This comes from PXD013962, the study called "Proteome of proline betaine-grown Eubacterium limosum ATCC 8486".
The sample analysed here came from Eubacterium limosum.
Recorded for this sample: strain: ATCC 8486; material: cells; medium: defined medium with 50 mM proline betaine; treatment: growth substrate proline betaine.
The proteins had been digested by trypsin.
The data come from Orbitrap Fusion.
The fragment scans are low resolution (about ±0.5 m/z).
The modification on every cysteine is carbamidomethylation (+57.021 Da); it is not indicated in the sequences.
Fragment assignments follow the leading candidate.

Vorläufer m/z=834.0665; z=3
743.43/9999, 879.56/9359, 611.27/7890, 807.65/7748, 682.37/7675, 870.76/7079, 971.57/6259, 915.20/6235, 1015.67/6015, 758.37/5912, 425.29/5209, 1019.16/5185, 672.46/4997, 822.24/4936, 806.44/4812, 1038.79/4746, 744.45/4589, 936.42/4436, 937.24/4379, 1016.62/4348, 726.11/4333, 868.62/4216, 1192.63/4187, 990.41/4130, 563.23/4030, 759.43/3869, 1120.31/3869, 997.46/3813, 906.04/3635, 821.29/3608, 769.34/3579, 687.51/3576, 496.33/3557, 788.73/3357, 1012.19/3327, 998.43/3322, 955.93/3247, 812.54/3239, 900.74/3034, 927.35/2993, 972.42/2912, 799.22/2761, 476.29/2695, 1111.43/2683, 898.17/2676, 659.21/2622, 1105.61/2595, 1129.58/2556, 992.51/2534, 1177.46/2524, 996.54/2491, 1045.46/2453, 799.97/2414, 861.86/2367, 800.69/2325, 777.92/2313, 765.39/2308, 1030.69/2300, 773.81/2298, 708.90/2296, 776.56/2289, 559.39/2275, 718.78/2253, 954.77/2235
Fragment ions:
| m/z | ion |
|---|---|
| 425.29 | y3 |
| 496.33 | y4 |
| 611.27 | y5 |
| 682.37 | y6 |
| 769.34 | y7 |
| 879.56 | y17^2 |
| 915.20 | y18^2 |
| 559.39 | b6 |
| 672.46 | b7 |
| 743.43 | b8 |
| 708.90 | b15^2 |
| 765.39 | b16^2 |
| 1038.79 | b22^2 |
| 1120.31 | b23^2 |
| 971.57 | y19^2 or y9 |
| 744.45 | b8 iso1 |
Peptide candidates: {"SAESALLAGAETLMALDSSAN[Deamidated]AYSR": 0.85, "other": 0.15}
Modified residues: deamidation on N21
Molecular formula: C104H170N28O41S
Mass error: -0.9 ppm
Bond coverage: 11 of 24
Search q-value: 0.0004
Residues the ladder does not order: S1-L6, G9-A15, D17-S18, S24-R25